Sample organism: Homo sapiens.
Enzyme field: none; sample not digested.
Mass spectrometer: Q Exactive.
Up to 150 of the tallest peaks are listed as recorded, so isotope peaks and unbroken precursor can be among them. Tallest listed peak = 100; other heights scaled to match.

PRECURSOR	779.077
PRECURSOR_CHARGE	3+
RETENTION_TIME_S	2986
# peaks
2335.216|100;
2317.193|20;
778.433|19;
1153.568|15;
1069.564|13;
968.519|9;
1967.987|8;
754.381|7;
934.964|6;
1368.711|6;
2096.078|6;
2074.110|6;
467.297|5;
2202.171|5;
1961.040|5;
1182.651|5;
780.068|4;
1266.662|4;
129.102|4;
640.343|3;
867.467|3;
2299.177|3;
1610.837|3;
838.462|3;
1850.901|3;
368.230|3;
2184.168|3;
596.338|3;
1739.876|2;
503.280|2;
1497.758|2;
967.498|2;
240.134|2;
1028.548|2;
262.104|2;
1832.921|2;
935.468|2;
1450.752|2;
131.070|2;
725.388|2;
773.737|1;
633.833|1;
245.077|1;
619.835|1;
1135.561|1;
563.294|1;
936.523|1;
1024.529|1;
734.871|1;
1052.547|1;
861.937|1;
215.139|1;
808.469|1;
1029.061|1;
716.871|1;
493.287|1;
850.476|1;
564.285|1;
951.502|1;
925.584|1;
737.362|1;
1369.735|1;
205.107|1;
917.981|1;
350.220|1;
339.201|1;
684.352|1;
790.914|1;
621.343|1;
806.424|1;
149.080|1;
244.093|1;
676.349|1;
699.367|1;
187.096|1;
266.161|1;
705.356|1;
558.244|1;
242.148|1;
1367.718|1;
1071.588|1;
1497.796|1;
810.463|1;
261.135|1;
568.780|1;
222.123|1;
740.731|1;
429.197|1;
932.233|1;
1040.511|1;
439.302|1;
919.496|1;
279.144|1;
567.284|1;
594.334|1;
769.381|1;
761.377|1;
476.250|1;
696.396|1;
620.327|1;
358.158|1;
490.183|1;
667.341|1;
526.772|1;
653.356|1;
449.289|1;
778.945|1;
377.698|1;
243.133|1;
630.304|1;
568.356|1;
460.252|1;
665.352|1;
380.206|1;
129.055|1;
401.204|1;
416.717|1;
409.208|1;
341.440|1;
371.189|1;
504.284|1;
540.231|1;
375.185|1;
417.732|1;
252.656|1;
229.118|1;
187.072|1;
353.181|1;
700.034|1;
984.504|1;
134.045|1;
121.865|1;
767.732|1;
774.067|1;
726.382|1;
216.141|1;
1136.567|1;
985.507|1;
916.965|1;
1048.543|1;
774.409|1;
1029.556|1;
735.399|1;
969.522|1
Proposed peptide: [Gln->pyro-Glu]-QKKVEELEGEITTLNHKLQD (high)
Chemical formula: C101H167N27O36
Matched intensity: 75%
Bond coverage: 18 of 19
Protein's organism: Homo sapiens
Order not fixed by the main ion series: Q1-K2
Matched peaks:
- 134.045: y1
- 187.072: internal EG
- 215.139: internal IT
- 216.141: internal IT isotope
- 222.123: b2-H2O
- 229.118: internal VE
- 240.134: b2
- 242.148: internal LQ
- 243.133: internal EL
- 244.093: y2-H2O
- 245.077: y2-NH3
- 262.104: y2
- 266.161: internal HK
- 350.220: b3-H2O
- 358.158: y3-NH3
- 368.230: b3
- 375.185: y3
- 377.698: y6^2+
- 380.206: internal NHK
- 401.204: internal GEIT
- 429.197: internal ELEG
- 439.302: a4
- 449.289: b4-H2O
- 467.297: b4
- 476.250: y8-NH3^2+
- 493.287: internal LNHK
- 503.280: y4
- 504.284: y4 isotope
- 526.772: y9-NH3^2+
- 568.780: b10-NH3^2+
- 596.338: b5
- 633.833: b11^2+
- 640.343: y5
- 676.349: y12-NH3^2+
- 684.352: b12^2+
- 699.367: y18^3+
- 725.388: b6
- 734.871: b13^2+
- 737.362: y6-NH3
- 754.381: y6
- 838.462: b7
- 861.937: y15-NH3^2+
- 867.467: y7
- 916.965: b16^2+
- 934.964: y16^2+
- 935.468: y16^2+ isotope
- 951.502: y8-NH3
- 967.498: b8
- 968.519: y8
- 969.522: y8 isotope
- 984.504: y17^2+
- 1024.529: b9
- 1028.548: b18-H2O^2+
- 1048.543: y18^2+
- 1052.547: y9-NH3
- 1069.564: y9
- 1135.561: b10-H2O
- 1136.567: b10-H2O isotope
- 1153.568: b10
- 1182.651: y10
- 1266.662: b11
- 1367.718: b12
- 1368.711: y12
- 1450.752: b13-H2O
- 1497.758: y13
- 1610.837: y14
- 1739.876: y15
- 1832.921: b16
- 1850.901: y16-H2O
- 1961.040: b17
- 1967.987: y17
- 2074.110: b18
- 2096.078: y18
- 2184.168: b19-H2O
- 2202.171: b19
- 2335.216: prec